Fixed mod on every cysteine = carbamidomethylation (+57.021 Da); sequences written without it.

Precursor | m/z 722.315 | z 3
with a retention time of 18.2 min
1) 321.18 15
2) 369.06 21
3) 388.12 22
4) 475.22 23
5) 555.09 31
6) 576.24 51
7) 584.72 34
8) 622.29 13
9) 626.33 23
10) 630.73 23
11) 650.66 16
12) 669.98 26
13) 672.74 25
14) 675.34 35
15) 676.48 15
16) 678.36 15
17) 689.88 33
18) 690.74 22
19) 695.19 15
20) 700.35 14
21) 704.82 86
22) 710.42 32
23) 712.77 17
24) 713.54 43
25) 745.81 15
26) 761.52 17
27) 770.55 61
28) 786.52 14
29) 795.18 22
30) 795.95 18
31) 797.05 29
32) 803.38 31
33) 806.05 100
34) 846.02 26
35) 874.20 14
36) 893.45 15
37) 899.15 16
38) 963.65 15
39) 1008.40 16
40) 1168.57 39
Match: (pyro)-QQEGEASSQDM(ox)TAQVTSPSGK - near certain
PTMs: cyclisation to pyroglutamate on the N-terminus and oxidation on M11
Formula: C85H137N25O39S
Matched intensity: 55%
Bonds covered: 9 of 20
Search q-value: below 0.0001
Protein: Filamin-C (FLNC, Q14315)
Protein positions: 2240-2260
Neutral mass: 2163.923 Da
Peak labels: 369.06 b(3), 388.12 y(4), 475.22 y(5), 555.09 b(5), 576.24 y(6), 626.33 b(6), 672.74 b(13)-H2O^2+, 675.34 y(7), 676.48 y(7) 13C, 695.19 b(7)-H2O, 745.81 b(14)^2+, 761.52 y(15)-H2O^2+, 770.55 y(15)^2+, 786.52 b(15)-H2O^2+, 795.18 b(15)^2+, 797.05 y(16)-H2O^2+, 803.38 y(8), 806.05 y(16)^2+, 846.02 b(16)^2+, 899.15 y(18)^2+, 963.65 y(19)^2+

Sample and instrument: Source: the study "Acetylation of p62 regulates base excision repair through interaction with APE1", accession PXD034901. The specimen is from Homo sapiens. Sample details: material: cells; genotype: Flag-p62 K264Q (acetylation-mimic) expression; treatment: pull-down bait Flag-p62-K264Q; extract: Flag-M2 affinity purification. Proteolysis was carried out with trypsin. Spectra from LTQ Orbitrap Elite, fragmentation method CID. MS2 resolution: low (0.5 m/z tolerance).